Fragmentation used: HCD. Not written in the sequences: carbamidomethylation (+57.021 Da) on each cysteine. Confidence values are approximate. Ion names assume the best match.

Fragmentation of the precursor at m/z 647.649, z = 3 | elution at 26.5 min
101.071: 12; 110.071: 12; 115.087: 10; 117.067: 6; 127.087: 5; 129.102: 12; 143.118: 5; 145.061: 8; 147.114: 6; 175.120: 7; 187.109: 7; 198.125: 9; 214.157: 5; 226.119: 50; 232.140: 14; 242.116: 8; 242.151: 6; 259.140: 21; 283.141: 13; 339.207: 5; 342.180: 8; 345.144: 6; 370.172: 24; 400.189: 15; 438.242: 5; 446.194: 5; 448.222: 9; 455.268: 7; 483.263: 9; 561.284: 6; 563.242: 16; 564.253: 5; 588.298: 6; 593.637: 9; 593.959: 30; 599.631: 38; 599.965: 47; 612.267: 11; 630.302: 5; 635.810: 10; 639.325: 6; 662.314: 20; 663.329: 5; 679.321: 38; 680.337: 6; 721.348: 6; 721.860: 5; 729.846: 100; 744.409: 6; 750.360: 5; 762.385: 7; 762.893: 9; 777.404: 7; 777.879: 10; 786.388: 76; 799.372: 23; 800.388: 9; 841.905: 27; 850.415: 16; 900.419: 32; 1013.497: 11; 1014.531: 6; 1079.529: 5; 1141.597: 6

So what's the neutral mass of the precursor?
1939.925 Da, obtained as 3 × (m/z − 1.00728).

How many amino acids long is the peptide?
18 residues in total.

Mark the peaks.
ion	m/z
y1	175.120
y2	232.140
y4	448.222
y5	563.242
y6	662.314
y7	799.372
y7²⁺	400.189
y8	900.419
y9	1013.497
y11²⁺	635.810
y12²⁺	679.321
y13²⁺	729.846
y14²⁺	786.388
y15²⁺	850.415
y16³⁺	599.631
b2	145.061
b3	242.116
b4	370.172
b5	483.263
b8	800.388
y14-NH3²⁺	777.879
y15-NH3²⁺	841.905
a2	117.067
a4	342.180
internal PQ-CO	198.125
internal QL-CO	214.157
internal PQ	226.119
internal QL	242.151
internal GPQ	283.141
internal SEQ	345.144
immonium Q	101.071
immonium H	110.071
y16³⁺ 13C	599.965

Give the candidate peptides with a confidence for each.
SGPQLTSEQLTHVDSEGR
How sure: 99%
Runners-up: none